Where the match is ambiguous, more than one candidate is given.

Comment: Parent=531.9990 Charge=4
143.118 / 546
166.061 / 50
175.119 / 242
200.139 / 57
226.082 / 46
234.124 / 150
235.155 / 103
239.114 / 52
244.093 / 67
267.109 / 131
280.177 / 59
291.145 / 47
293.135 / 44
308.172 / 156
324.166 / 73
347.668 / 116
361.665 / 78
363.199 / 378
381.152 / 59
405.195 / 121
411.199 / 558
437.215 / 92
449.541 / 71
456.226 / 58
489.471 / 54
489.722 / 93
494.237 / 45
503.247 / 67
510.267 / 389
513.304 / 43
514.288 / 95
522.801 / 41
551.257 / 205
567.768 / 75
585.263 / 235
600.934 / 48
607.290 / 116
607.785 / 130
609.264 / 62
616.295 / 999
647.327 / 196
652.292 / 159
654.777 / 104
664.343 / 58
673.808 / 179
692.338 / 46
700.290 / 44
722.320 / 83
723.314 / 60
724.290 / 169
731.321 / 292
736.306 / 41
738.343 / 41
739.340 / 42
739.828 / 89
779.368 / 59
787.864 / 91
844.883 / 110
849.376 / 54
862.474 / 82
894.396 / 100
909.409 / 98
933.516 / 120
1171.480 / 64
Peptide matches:
  IH[+57.0215]ENIDDPERSDHFSTR - 0.75
  [+57.0215]-IHENIDDPERSDHFSTR - 0.15
These differ only in where the modification sits.
Annotated peaks, taking the likeliest candidate: 175.119 = y1; 226.082 = EN-H2O internal; 244.093 = EN internal; 280.177 = a2; 308.172 = b2; 324.166 = y5^2+; 363.199 = y3; 411.199 = y10^3+; 437.215 = b3; 449.541 = y11^3+; 494.237 = y8-H2O^2+; 503.247 = y8^2+; 510.267 = y4; 551.257 = b4; 567.768 = y9^2+; 585.263 = PERSD internal; 607.290 = y10-H2O^2+; 607.785 = y10-NH3^2+; 616.295 = y10^2+; 647.327 = y5; 664.343 = b5; 673.808 = y11^2+; 722.320 = y12-H2O^2+; 731.321 = y12^2+; 739.828 = b12^2+; 779.368 = b6; 787.864 = y13^2+; 844.883 = y14^2+; 894.396 = b7; 909.409 = y15^2+

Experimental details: The sample under study is from Arabidopsis thaliana. Sample conditions: strain: Columbia-0; material: germinating seeds; genotype: wild type; extract: total protein, chloroform/methanol precipitation, tryptic digest. Proteins were cut into peptides with trypsin. Fragmentation: HCD; instrument: Q Exactive HF.